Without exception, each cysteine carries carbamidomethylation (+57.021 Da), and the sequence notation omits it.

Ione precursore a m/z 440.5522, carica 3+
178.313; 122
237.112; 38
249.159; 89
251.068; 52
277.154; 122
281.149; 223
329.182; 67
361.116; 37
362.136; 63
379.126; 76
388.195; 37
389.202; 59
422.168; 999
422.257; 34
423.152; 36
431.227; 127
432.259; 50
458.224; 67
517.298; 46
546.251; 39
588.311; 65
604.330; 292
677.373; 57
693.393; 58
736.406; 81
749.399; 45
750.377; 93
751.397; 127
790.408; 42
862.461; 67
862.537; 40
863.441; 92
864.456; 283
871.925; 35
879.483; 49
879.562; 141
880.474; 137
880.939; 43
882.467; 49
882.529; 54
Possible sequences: {"KSPSPEFSGMPR": "low"}
Assignments: 790.408 c7

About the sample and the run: This one is from Homo sapiens. Digestion of the proteins employed trypsin. Spectra were acquired by EThcD fragmentation; the instrument was Orbitrap Fusion Lumos.